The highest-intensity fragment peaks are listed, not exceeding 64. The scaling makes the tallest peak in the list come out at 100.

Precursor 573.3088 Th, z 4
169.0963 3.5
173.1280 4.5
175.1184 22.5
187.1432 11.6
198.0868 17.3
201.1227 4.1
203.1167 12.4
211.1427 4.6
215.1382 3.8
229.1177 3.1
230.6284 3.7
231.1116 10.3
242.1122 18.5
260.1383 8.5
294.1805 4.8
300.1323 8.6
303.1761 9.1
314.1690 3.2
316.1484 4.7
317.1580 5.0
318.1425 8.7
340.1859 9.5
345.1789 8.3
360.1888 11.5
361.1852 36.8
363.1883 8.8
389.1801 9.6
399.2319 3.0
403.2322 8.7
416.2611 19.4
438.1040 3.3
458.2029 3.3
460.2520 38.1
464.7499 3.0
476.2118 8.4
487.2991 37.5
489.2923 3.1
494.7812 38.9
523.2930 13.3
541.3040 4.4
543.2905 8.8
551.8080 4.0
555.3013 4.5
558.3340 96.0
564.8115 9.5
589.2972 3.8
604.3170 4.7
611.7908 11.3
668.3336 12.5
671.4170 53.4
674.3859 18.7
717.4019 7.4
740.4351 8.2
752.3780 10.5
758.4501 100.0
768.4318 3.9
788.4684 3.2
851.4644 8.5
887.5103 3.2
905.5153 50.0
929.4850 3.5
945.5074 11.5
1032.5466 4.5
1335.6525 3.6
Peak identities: y1 (175.1184), y4++ (230.6284), y4 (460.2520), b10++ (611.7908), b11++ (668.3336), y6 (674.3859), b13++ (752.3780), b11 (1335.6525)
Top candidate: RKDHEINEAELPALTLPTSR
Reliability: fairly high
Not ruled out: none
Molecular formula: C98H164N30O33
Monoisotopic mass: 2289.2077 Da
Precursor error: -0.7 ppm
Share of listed intensity explained: 14%
Bond coverage: 6 of 19
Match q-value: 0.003
Organism: Saccharomyces cerevisiae
Order taken from the database: R1-E10, P12-A13, T15-L16, P17-S19

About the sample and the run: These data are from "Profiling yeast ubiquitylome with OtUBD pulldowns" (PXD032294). The material is from Saccharomyces cerevisiae. Conditions of this sample: material: whole cell lysate, affinity pulldown eluate; medium: YPD; time: mid-exponential phase. The sample was digested using trypsin. Spectrometer: Q Exactive.